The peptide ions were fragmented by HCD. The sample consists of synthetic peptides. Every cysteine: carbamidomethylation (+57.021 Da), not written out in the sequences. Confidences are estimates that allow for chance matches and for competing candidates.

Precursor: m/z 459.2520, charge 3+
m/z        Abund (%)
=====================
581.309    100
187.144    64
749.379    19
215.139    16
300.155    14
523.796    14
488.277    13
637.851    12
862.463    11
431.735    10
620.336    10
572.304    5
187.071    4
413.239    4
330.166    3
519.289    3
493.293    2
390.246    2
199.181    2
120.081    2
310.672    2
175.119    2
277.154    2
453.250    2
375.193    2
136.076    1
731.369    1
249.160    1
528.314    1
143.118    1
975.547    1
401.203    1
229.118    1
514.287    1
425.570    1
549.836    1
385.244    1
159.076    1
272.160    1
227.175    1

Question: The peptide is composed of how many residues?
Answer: The peptide is 12 residues long.

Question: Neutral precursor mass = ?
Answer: It comes to 1374.734 Da, via (m/z − 1.00728) × 3.

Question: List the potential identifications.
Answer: TLDALIETESKR
Probability: 99%
Close rivals: none

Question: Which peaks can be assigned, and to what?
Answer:
internal-DA-CO 159.076
y1 175.119
internal-DA 187.071
a2 187.144
internal-LI-CO 199.181
b2 215.139
internal-LI 227.175
internal-LD 229.118
internal-LDA 300.155
y5++ 310.672
b3 330.166
y6++ 375.193
y3 390.246
b4 401.203
internal-LDAL 413.239
y11+++ 425.570
y7++ 431.735
p-H2O+++ 453.250
y8++ 488.277
b5 514.287
y4 519.289
y9++ 523.796
y10-H2O++ 572.304
y10++ 581.309
y5 620.336
y11++ 637.851
y6-H2O 731.369
y6 749.379
y7 862.463
y8 975.547